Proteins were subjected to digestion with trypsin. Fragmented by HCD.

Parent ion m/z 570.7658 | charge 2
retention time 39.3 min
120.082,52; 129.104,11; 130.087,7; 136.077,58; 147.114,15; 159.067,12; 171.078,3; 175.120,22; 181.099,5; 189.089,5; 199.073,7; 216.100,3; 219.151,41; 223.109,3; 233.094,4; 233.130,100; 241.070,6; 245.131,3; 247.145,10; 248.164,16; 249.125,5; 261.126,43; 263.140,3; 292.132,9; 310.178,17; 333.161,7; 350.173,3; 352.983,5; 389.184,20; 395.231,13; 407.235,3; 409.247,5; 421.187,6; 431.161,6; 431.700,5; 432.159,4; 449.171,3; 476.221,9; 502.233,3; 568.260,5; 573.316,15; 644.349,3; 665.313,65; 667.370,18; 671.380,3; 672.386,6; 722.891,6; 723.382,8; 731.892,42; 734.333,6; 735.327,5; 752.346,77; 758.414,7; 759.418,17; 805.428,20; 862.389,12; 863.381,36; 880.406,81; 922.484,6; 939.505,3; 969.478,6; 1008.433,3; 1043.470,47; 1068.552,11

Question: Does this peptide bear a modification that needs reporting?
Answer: No modifications to list.

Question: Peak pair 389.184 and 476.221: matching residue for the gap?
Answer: The gap comes to 87.037. The residue that fits is serine (S), residue mass 87.032.

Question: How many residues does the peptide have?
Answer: 9 amino acid residues.

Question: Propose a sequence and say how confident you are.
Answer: PYQSPFMDR (0.99)

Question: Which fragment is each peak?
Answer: [(120.082, "immonium F"), (136.077, "immonium Y"), (175.120, "y1"), (216.100, "internal QS"), (233.130, "a2"), (245.131, "internal PF"), (261.126, "b2"), (292.132, "internal YQ"), (333.161, "y5²⁺"), (389.184, "b3"), (421.187, "y3"), (431.700, "y7-H2O²⁺"), (476.221, "b4"), (568.260, "y4"), (665.313, "y5"), (734.333, "y6-H2O"), (735.327, "y6-NH3"), (752.346, "y6"), (862.389, "y7-H2O"), (863.381, "y7-NH3"), (880.406, "y7"), (1043.470, "y8")]

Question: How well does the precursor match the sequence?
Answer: Using the theoretical m/z of 570.7608, one obtains an error of +8.8 ppm.

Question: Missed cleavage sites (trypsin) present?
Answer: Missed sites: 0.

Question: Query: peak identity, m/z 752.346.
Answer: The peak at m/z 752.346 belongs to y6, i.e. the last 6 residues (SPFMDR), charge 1+.